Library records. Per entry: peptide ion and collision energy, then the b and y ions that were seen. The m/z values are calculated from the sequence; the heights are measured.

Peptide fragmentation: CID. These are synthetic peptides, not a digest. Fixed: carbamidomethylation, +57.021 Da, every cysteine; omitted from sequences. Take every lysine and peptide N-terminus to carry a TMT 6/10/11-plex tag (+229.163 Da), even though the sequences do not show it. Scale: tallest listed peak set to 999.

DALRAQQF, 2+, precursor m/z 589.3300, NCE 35
[166.086, 10] <y1+>,[294.145, 90] <y2+>,[325.174, 20] <y5++>,[343.213, 240] <b4++>,[345.197, 509] <b1+>
[378.732, 120] <b5++>,[416.234, 160] <b2+>,[417.235, 30] <y7++>,[422.203, 30] <y3+>,[442.761, 380] <b6++>
[493.241, 849] <y4+>,[506.790, 999] <b7++>,[529.318, 370] <b3+>,[649.342, 80] <y5+>,[685.419, 110] <b4+>
[756.457, 60] <b5+>,[762.426, 130] <y6+>,[833.463, 829] <y7+>,[884.515, 80] <b6+>,[1012.574, 20] <b7+>

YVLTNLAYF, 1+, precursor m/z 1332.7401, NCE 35
[393.234, 30] <b1+>,[492.302, 90] <b2+>,[605.386, 140] <b3+>,[706.434, 110] <b4+>,[820.477, 290] <b5+>
[933.561, 619] <b6+>,[940.514, 10] <y8+>,[1004.598, 949] <b7+>,[1167.661, 999] <b8+>

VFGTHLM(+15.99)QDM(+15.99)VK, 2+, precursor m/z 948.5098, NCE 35
[329.239, 20] <b1+>,[376.276, 40] <y1+>,[476.307, 20] <b2+>,[533.328, 10] <b3+>,[622.380, 70] <y3+>
[634.376, 30] <b4+>,[737.406, 10] <y4+>,[771.435, 40] <b5+>,[784.394, 40] <y11++>,[865.465, 10] <y5+>
[884.519, 999] <b6+>,[1012.500, 20] <y6+>,[1031.555, 10] <b7+>,[1125.585, 20] <y7+>,[1262.643, 20] <y8+>
[1274.640, 70] <b9+>,[1420.713, 10] <y10+>,[1520.744, 20] <b11+>,[1567.781, 10] <y11+>

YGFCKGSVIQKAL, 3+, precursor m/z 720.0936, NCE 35
[344.731, 55] <y4++>,[393.234, 166] <b1+>,[450.255, 83] <b2+>,[557.810, 222] <b5++>,[560.397, 277] <y3+>
[586.320, 277] <b6++>,[597.323, 166] <b3+>,[629.836, 583] <b7++>,[679.371, 749] <b8++>,[688.456, 472] <y4+>
[701.463, 139] <y9++>,[735.913, 555] <b9++>,[757.354, 83] <b4+>,[781.479, 222] <y10++>,[799.942, 305] <b10++>
[801.540, 527] <y5+>,[855.013, 83] <y11++>,[883.524, 999] <y12++>,[900.608, 500] <y6+>,[978.571, 28] <b11++>
[987.640, 111] <y7+>,[1044.661, 194] <y8+>,[1114.612, 55] <b5+>,[1357.734, 55] <b8+>,[1470.818, 28] <b9+>

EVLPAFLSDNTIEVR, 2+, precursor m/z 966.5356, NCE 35
[274.187, 20] <y2+>,[359.213, 230] <b1+>,[458.281, 420] <b2+>,[516.314, 10] <y4+>,[571.365, 509] <b3+>
[617.362, 20] <y5+>,[668.418, 30] <b4+>,[731.405, 410] <y6+>,[739.455, 100] <b5+>,[846.432, 30] <y7+>
[886.524, 110] <b6+>,[933.464, 80] <y8+>,[999.608, 100] <b7+>,[1046.548, 110] <y9+>,[1086.640, 30] <b8+>
[1193.616, 90] <y10+>,[1201.667, 240] <b9+>,[1264.653, 60] <y11+>,[1315.710, 20] <b10+>,[1361.706, 999] <y12+>
[1416.757, 20] <b11+>,[1474.790, 190] <y13+>,[1529.841, 20] <b12+>,[1573.858, 120] <y14+>,[1658.884, 70] <b13+>
[1757.952, 40] <b14+>

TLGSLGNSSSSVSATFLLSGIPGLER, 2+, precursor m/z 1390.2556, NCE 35
[417.246, 16] <y3+>,[444.302, 97] <b2+>,[474.267, 48] <y4+>,[501.323, 145] <b3+>,[571.320, 806] <y5+>
[588.355, 290] <b4+>,[684.404, 64] <y6+>,[687.393, 48] <y13++>,[701.440, 226] <b5+>,[730.909, 16] <y14++>
[741.425, 419] <y7+>,[758.461, 145] <b6+>,[823.959, 32] <y16++>,[828.457, 660] <y8+>,[867.475, 48] <y17++>
[872.504, 370] <b7+>,[910.991, 81] <y18++>,[941.541, 532] <y9+>,[954.507, 48] <y19++>,[959.536, 193] <b8+>
[1011.529, 48] <y20++>,[1046.568, 290] <b9+>,[1054.625, 467] <y10+>,[1096.582, 97] <y22++>,[1133.600, 258] <b10+>
[1140.098, 81] <y23++>,[1168.608, 81] <y24++>,[1201.694, 483] <y11+>,[1220.632, 306] <b11+>,[1225.150, 129] <y25++>
[1302.742, 580] <y12+>,[1319.700, 451] <b12+>,[1373.779, 226] <y13+>,[1406.732, 145] <b13+>,[1460.811, 999] <y14+>
[1477.770, 258] <b14+>,[1559.879, 306] <y15+>,[1578.817, 274] <b15+>,[1646.911, 258] <y16+>,[1725.886, 177] <b16+>
[1733.943, 274] <y17+>,[1820.975, 290] <y18+>,[1838.970, 354] <b17+>,[1908.007, 242] <y19+>,[1952.054, 338] <b18+>

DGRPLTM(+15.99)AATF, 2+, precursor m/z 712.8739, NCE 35
[345.197, 999] <b1+>,[579.811, 749] <b9++>,[630.334, 749] <b10++>,[1016.540, 500] <b7+>,[1080.551, 749] <y10+>

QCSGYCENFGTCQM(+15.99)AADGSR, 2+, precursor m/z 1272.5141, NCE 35
[985.407, 333] <b6+>,[1114.449, 999] <b7+>,[1228.492, 666] <b8+>,[1375.561, 666] <b9+>,[1533.630, 333] <b11+>